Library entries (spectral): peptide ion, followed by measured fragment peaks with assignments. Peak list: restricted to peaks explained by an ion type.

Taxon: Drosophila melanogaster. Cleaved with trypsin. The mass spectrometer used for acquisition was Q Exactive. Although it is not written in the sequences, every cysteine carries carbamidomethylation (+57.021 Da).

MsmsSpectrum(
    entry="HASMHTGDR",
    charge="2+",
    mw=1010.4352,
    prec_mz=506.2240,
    mass_to_charge=[110.072, 175.119, 181.109, 209.104, 296.135, 448.211, 585.276, 716.319, 785.332, 803.346, 874.385],
    ab=[999, 373, 398, 851, 40, 85, 124, 157, 83, 801, 279],
    label=["imm. H", "y_1+", "a_2+", "b_2+", "b_3+", "y_4+", "y_5+", "y_6+", "y_7-H2O+", "y_7+", "y_8+"]
)
Est. probability: 0.99

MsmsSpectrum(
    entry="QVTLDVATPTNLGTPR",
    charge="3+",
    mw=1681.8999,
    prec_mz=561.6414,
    mass_to_charge=[101.071, 175.119, 200.139, 228.133, 272.171, 311.168, 330.165, 419.726, 430.239, 539.279, 543.327, 657.365, 709.382, 758.416, 838.446, 855.466],
    ab=[89, 73, 106, 115, 77, 60, 97, 57, 525, 202, 184, 416, 56, 162, 99, 999],
    label=["a_1+", "y_1+", "a_2+", "b_2+", "y_2+", "b_3-H2O+", "internal-TLD", "y_8-NH3++", "y_4+", "b_5-H2O+", "y_5+", "y_6+", "b_7-H2O+", "y_7+", "y_8-NH3+", "y_8+"]
)
Est. probability: 0.99

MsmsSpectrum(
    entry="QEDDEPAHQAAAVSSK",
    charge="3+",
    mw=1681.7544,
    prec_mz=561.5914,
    mass_to_charge=[101.070, 102.055, 110.071, 129.102, 130.086, 147.113, 230.112, 231.061, 234.145, 241.081, 321.176, 355.124, 356.110, 420.245, 434.215, 470.151, 471.137, 555.586, 589.301, 599.191, 623.756, 633.357, 744.387, 761.412, 767.284, 1066.563, 1245.500],
    ab=[108, 165, 525, 316, 142, 330, 102, 113, 163, 283, 370, 76, 194, 76, 75, 112, 193, 123, 129, 148, 76, 408, 105, 229, 195, 999, 245],
    label=["a_1+", "imm. E", "imm. H", "y_1-H2O+", "y_1-NH3+", "y_1+", "a_2+", "internal-DD", "y_2+", "b_2-NH3+", "y_3+", "b_3-H2O+", "b_3-NH3+", "y_4+", "internal-PAHQ", "b_4-H2O+", "b_4-NH3+", "parent-H2O+++", "y_12-H2O++", "b_5-H2O+", "b_12-NH3++", "y_7+", "y_8-NH3+", "y_8+", "b_7-H2O+", "y_11+", "b_12-H2O+"]
)
Est. probability: 0.99

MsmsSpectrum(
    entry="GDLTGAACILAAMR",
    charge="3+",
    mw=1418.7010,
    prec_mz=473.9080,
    mass_to_charge=[101.070, 104.053, 129.066, 133.043, 145.061, 157.134, 158.092, 159.077, 173.056, 175.119, 185.129, 200.103, 212.103, 215.139, 230.113, 232.075, 246.127, 256.167, 274.122, 286.141, 289.132, 301.151, 306.158, 360.131, 360.171, 369.176, 377.196, 387.189, 448.233, 561.318, 568.277, 586.284, 674.401, 728.307, 746.305, 834.437, 841.389, 905.464, 976.497, 1033.530],
    ab=[25, 50, 41, 129, 14, 15, 59, 105, 28, 231, 38, 16, 18, 55, 86, 69, 81, 16, 26, 50, 60, 42, 89, 15, 23, 24, 246, 22, 999, 800, 17, 22, 294, 56, 26, 186, 29, 66, 29, 23],
    label=["internal-GA-CO", "imm. M", "internal-GA", "imm. C(cam)", "a_2+", "internal-LA-CO", "y_1-NH3+", "internal-TG", "b_2+", "y_1+", "internal-LA", "internal-GAA", "internal-TGA-H2O", "internal-LT", "internal-TGA", "internal-AC", "internal-CI-CO", "internal-LAA", "internal-CI", "b_3+", "y_2-NH3+", "internal-TGAA", "y_2+", "internal-GAAC", "y_3-NH3+", "b_4-H2O+", "y_3+", "b_4+", "y_4+", "y_5+", "b_7-H2O+", "b_7+", "y_6+", "b_8-H2O+", "b_8+", "y_7+", "b_9-H2O+", "y_8+", "y_9+", "y_10+"]
)
Est. probability: 0.99